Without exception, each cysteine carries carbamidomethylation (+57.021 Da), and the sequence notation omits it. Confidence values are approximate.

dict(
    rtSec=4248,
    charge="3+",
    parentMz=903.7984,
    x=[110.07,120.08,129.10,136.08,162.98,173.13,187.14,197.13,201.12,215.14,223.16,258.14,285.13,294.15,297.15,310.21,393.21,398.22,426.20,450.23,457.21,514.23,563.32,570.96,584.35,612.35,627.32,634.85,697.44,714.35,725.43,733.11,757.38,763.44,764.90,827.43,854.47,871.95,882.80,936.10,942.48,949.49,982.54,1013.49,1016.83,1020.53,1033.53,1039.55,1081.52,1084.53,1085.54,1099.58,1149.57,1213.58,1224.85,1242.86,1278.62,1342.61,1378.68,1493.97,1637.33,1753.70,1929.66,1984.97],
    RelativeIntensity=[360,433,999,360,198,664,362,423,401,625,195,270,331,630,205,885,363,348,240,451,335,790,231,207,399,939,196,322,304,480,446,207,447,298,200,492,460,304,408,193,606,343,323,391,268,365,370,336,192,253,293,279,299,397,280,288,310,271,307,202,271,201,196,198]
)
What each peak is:
- 129.10: y1-H2O
- 612.35: b5
- 310.21: b3-H2O
- 514.23: y4
- 173.13: int(TV-CO)
- 294.15: y2
- 215.14: b2
- 827.43: y7
- 714.35: y6
- 854.47: b7
- 450.23: y4-CH4SO
- 725.43: b6
- 120.08: Imm-F
- 197.13: b2-H2O
- 201.12: int(TV)
- 584.35: a5
- 1213.58: y11
- 1013.49: y9
- 1033.53: b19-NH3++
- 1020.53: y10-CH4SO
- 393.21: y3-CH4SO
- 187.14: a2
- 110.07: Imm-H
- 136.08: Imm-Y
- 398.22: int(LFH)
- 949.49: y9-CH4SO
- 1039.55: b9
- 457.21: y3
- 285.13: int(FH)
- 982.54: b8
- 634.85: b11++
- 1278.62: y12-CH4SO
- 697.44: a6
- 1149.57: y11-CH4SO
- 1085.54: y10 13C
- 1342.61: y12
- 258.14: int(SLG)
- 1084.53: y10
- 563.32: y5-CH4SO
- 1984.97: y18
- 627.32: y5
Ranking:
- LTLFHIEQGKTVEEAADLSLGYM[+15.9949]K 99%
Formula: C121H193N29O39S | Calculated mass: 2708.3731 Da | Error: +0.1 ppm | Matched intensity: 74% | Backbone bonds with an ion: 17 of 23 | From protein: Isoaspartyl peptidase/L-asparaginase (ASRGL1, Q7L266) | Protein positions: 233-256 | Species: Homo sapiens | Precursor neutral mass: 2708.373 Da

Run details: Sample species: Homo sapiens. Conditions of this sample: clinical group: histologically normal; time: adult; material: frontal cortex; extract: basic reversed-phase peptide fractionation; method: basic reversed-phase fractionation, LTQ Orbitrap Elite; fraction: 07. The protease here was trypsin. Method used for fragmentation: HCD.